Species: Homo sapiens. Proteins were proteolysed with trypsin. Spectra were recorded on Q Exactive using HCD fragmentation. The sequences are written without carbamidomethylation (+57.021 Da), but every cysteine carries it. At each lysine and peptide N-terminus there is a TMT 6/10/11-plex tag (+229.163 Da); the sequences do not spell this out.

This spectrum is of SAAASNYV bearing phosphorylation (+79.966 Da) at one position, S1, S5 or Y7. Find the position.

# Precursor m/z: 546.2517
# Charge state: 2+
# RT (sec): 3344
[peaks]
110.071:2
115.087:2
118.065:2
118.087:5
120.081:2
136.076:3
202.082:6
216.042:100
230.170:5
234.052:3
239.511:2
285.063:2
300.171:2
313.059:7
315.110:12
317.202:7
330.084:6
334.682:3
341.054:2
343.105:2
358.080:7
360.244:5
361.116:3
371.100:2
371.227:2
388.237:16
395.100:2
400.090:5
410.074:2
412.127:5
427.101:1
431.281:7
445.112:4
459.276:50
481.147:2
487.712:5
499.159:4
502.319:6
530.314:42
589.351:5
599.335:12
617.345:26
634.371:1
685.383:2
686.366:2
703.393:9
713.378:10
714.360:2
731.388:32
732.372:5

Y7, not S5, is consistent with y(2) at 361.116, b(5) at 617.345 and b(6) at 731.388. b(3) at 459.276, b(4) at 530.314 and b(6) at 731.388 will fit Y7 but will not fit S1. site: Y7 | peptide: SAAASNY[+79.9663]V.

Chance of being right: 99%
Fragment assignments: y(1) 118.09 | imm Y 136.08 | internal SN 202.08 | imm Y(ph) 216.04 | intact tag 230.17 | b(1) 317.20 | internal NY[+79.9663]-28 330.08 | y(2)-18 343.11 | internal NY[+79.9663] 358.08 | a(2) 360.24 | y(2) 361.12 | b(2) 388.24 | internal SNY[+79.9663]-18 427.10 | a(3) 431.28 | internal SNY[+79.9663] 445.11 | b(3) 459.28 | a(4) 502.32 | b(4) 530.31 | a(5) 589.35 | b(5)-18 599.34 | b(5) 617.35 | a(6) 703.39 | b(6)-18 713.38 | b(6)-17 714.36 | b(6) 731.39